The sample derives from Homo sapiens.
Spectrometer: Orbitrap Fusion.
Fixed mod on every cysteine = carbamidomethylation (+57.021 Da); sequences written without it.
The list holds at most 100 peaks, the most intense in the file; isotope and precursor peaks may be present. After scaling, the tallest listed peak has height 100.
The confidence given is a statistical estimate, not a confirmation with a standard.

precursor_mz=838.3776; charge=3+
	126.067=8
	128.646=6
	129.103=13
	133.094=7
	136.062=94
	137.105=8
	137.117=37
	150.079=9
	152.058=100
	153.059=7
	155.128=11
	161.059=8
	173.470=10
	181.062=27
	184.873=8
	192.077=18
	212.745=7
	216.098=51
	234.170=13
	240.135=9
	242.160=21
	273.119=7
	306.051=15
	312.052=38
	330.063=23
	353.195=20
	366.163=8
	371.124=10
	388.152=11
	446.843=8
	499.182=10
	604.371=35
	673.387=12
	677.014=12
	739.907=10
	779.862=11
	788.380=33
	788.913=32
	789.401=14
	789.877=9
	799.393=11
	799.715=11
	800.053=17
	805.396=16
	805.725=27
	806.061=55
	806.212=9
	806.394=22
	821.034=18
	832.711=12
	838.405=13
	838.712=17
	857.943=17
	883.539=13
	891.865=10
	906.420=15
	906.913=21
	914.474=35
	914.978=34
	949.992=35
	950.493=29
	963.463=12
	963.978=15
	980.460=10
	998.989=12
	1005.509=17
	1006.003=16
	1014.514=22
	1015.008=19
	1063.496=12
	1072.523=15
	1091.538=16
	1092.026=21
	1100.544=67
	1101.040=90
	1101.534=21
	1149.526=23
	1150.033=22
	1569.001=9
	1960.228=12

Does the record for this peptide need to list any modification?
Yes, a heavy SILAC label on R13, phosphorylation on S18, a heavy SILAC label on K20 and a heavy SILAC label on K23.

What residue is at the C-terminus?
K, lysine.

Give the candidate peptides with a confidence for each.
SQGDEAGGHGEDR[Label:13C(6)15N(4)]PEPLS[Phospho]PK[Label:13C(6)15N(2)]ESK[Label:13C(6)15N(2)]
Match confidence: firm

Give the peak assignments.
137.117 = y1-H2O | 155.128 = y1 | 216.098 = b2 | 242.160 = y2 | 273.119 = b3 | 353.195 = y3-H2O | 371.124 = b4-NH3 | 388.152 = b4 | 499.182 = b5-H2O | 604.371 = y5 | 673.387 = y6-H3PO4 | 788.913 = y14-H3PO4++ | 805.725 = parent-H3PO4+++ | 806.061 = parent-H3PO4+++ isotope | 806.394 = parent-H3PO4+++ 2nd isotope | 832.711 = parent-NH3+++ | 883.539 = y8-H3PO4 | 906.420 = y15++ | 906.913 = y15++ isotope | 914.474 = y17-H3PO4++ | 914.978 = y17-H3PO4++ isotope | 949.992 = y18-H3PO4++ | 950.493 = y18-H3PO4++ isotope | 963.463 = y17++ | 963.978 = y17++ isotope | 998.989 = y18++ | 1014.514 = y19-H3PO4++ | 1015.008 = y19-H3PO4++ isotope | 1063.496 = y19++ | 1100.544 = y21-H3PO4++ | 1101.040 = y21-H3PO4++ isotope | 1101.534 = y21-H3PO4++ 2nd isotope | 1149.526 = y21++ | 1150.033 = y21++ isotope

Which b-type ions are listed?
b2, b3 and b4.